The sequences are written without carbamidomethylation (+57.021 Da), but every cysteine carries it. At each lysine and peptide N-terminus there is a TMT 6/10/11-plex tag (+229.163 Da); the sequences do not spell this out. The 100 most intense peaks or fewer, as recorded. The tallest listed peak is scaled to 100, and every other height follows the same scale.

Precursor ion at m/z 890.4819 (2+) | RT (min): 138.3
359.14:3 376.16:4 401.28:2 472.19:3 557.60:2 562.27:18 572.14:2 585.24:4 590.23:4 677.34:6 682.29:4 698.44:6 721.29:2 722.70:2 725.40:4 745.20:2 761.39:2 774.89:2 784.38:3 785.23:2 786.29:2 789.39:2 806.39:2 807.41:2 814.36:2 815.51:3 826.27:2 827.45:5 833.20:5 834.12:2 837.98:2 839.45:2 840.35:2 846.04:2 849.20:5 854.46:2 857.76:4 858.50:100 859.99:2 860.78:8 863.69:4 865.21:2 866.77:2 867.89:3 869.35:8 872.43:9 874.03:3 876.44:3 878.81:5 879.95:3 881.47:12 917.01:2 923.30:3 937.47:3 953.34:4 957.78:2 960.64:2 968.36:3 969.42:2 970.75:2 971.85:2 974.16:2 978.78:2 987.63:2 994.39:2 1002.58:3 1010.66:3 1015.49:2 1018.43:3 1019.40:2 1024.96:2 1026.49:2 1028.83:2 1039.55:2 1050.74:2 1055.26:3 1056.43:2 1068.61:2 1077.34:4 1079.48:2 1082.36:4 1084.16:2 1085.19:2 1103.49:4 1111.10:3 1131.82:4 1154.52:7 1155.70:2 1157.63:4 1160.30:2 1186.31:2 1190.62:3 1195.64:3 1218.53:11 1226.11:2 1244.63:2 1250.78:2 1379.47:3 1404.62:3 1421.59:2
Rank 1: ELLIEM(ox)EDWK
Match confidence: 99%
Explained intensity: 20%
Organism: Homo sapiens
Measured neutral mass: 1778.949 Da
Stretches of unproven order: E1-L2
Ions assigned: 376.16 = y1, 562.27 = y2, 677.34 = y3, 806.39 = y4, 953.34 = y5, 1082.36 = y6, 472.19 = b2, 585.24 = b3, 698.44 = b4, 827.45 = b5, 1103.49 = b7, 1218.53 = b8, 881.47 = p-H2O++

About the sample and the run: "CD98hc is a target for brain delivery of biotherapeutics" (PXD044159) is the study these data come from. Sample species: Homo sapiens. The study engineers an Fc-based transport vehicle binding CD98hc (SLC3A2) to carry antibodies across the blood-brain barrier, and characterises its kinetics and biodistribution in knock-in mice and cynomolgus monkeys. These runs are TMT-multiplexed proteomics of isolated brain vessels (capillaries), likely used to profile membrane transporter targets such as CD98hc at the blood-brain barrier. The runs are two TMT sets, each split into 8 high-pH fractions. The sample was digested using trypsin. For these measurements the instrument was Orbitrap Fusion and fragmentation was done by CID. The fragment scans are low resolution (about ±0.5 m/z).